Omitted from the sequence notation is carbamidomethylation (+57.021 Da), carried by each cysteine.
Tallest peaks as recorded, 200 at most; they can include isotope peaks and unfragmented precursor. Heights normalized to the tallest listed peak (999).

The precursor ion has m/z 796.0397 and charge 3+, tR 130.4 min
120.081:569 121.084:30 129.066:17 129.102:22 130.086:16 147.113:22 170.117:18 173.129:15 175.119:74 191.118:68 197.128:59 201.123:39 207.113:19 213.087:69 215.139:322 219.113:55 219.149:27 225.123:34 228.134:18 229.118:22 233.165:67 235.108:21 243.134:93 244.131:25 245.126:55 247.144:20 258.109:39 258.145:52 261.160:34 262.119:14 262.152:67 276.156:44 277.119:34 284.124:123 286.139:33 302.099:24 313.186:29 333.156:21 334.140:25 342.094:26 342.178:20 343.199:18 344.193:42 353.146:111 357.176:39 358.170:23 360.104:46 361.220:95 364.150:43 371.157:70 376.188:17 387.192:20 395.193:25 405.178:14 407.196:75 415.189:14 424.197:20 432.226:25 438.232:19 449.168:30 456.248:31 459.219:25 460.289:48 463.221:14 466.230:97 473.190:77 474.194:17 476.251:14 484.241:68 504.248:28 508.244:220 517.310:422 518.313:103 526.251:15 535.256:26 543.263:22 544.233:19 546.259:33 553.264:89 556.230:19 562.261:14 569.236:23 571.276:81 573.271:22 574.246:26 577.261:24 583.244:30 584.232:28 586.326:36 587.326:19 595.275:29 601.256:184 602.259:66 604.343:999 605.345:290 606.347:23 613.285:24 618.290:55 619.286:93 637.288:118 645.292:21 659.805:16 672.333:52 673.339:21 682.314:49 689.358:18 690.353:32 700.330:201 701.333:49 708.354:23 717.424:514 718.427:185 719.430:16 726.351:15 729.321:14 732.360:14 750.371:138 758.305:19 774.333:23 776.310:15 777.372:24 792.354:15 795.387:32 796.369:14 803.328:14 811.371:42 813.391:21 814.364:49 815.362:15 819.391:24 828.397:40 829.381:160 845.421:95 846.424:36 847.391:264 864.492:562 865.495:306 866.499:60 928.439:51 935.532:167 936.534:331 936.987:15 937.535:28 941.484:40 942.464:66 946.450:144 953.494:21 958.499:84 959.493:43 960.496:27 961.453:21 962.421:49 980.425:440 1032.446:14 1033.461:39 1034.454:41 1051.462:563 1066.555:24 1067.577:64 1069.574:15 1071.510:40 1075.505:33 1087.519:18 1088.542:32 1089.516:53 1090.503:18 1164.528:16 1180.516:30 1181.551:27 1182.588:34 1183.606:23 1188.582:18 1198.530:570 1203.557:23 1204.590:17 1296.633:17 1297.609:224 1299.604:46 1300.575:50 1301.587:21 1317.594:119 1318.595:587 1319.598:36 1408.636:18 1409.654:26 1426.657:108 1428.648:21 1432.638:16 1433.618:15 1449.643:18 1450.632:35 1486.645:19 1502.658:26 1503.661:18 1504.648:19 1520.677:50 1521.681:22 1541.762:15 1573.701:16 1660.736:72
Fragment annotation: imm. F at 120.081, imm. F 13C at 121.084, y1-H2O at 129.102, y1-NH3 at 130.086, y1 at 147.113, a2 at 215.139, b2-H2O at 225.123, b2 at 243.134, y2-H2O at 258.145, y2 at 276.156, internal PDA at 284.124, internal ADD at 302.099, internal FAD at 334.140, internal SFE at 364.150, internal PDAS at 371.157, internal FEV at 376.188, y3 at 407.196, y7-H2O++ at 424.197, internal FADD at 449.168, internal SFEV at 463.221, internal DDLE at 473.190, internal DDLE 13C at 474.194, internal PDASI at 484.241, y4 at 508.244, b5 at 526.251, internal PDASIS at 571.276, b6-H2O at 595.275, b6 at 613.285, y5 at 637.288, b7-H2O at 708.354, y6-H2O at 732.360, y6 at 750.371, y7-H2O at 847.391, b9-H2O at 942.464, y8-H2O at 962.421, y8 at 980.425, y9-H2O at 1033.461, y9 at 1051.462, b10-H2O at 1071.510, b10 at 1089.516, y10-H2O at 1180.516, b11 at 1188.582, y10 at 1198.530, y11 at 1297.609, y12-H2O at 1408.636, y13 at 1573.701, y14 at 1660.736
Best candidate: EIPDASISFEVFADDLETMEK
Match confidence: 99%
Lower-ranked matches: none close
PTMs: none; Molecular formula: C105H160N22O39S; Precursor error: +1.6 ppm; Share of listed intensity explained: 33%; Bond coverage: 15 of 20; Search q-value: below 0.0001
Apparently also in the isolation window: VGEAFNVQLEDDMAFLSGVVSR [z=3] - y1 at 175.119, y2 at 262.152, b3 at 286.139, b4 at 357.176, y3 at 361.220, y4 at 460.289, b5 at 504.248, y5 at 517.310, y6 at 604.343, b6 at 618.290, y7 at 717.424, b8 at 845.421, y8 at 864.492, y9 at 935.532, b9 at 958.499, y12 at 1296.633, b12 at 1317.594

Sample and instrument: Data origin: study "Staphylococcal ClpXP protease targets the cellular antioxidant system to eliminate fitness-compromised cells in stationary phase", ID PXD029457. Sample source (organism): Staphylococcus aureus. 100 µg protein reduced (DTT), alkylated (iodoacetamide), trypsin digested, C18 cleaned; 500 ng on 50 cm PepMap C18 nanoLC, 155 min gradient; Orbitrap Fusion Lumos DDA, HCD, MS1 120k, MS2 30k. The digestion used trypsin. Instrument: Orbitrap Fusion Lumos.